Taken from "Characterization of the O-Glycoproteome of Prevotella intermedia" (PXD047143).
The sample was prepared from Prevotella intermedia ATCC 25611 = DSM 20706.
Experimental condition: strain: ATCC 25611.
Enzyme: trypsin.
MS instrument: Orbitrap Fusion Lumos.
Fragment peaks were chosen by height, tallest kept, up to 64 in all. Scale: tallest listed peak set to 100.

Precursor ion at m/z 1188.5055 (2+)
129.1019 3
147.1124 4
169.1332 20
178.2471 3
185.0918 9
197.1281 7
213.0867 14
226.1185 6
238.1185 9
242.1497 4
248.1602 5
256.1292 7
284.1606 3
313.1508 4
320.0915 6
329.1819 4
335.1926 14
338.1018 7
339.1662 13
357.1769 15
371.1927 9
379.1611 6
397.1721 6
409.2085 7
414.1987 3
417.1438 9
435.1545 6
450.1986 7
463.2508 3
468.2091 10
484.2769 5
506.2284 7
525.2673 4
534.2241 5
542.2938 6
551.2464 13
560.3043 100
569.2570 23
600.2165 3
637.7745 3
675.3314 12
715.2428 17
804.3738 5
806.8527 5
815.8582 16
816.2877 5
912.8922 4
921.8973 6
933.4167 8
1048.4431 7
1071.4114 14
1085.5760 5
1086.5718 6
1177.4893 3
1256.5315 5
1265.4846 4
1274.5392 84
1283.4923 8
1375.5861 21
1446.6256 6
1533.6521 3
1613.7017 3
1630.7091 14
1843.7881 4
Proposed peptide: C[Trioxidation]VSPVPDPSATPEDEEDPQSTK
Reliability: 85%
Modifications: trioxidation on C1; Monoisotopic mass: 2374.9958 Da; Matched intensity: 82%; Bond coverage: 18 of 21; Measured neutral mass: 2374.996 Da; Order not fixed by the main ion series: C1-S3, P6-D7
Ions assigned: 147.1124 y1; 248.1602 y2; 335.1926 y3; 463.2508 y4; 560.3043 y5; 675.3314 y6; 804.3738 y7; 933.4167 y8; 1048.4431 y9; 1177.4893 y10; 1274.5392 y11; 637.7745 y11²⁺; 1375.5861 y12; 1446.6256 y13; 1533.6521 y14; 1630.7091 y15; 815.8582 y15²⁺; 921.8973 y17²⁺; 338.1018 b3; 435.1545 b4; 534.2241 b5; 129.1019 y1-H2O; 542.2938 y5-H2O; 1256.5315 y11-H2O; 806.8527 y15-H2O²⁺; 912.8922 y17-H2O²⁺; 320.0915 b3-H2O; 417.1438 b4-H2O; 506.2284 a5; 169.1332 PV-CO internal; 185.0918 SP internal; 197.1281 PV internal; 213.0867 PD internal; 226.1185 PQ internal; 238.1185 PSA-H2O internal; 256.1292 PSA internal; 284.1606 VSP internal; 313.1508 PQS internal; 357.1769 PSAT internal; 397.1721 PDPS internal; 409.2085 PVPD internal; 414.1987 PQST internal; 468.2091 PDPSA internal; 569.2570 PDPSAT internal; 600.2165 PEDEE internal; 715.2428 PEDEED internal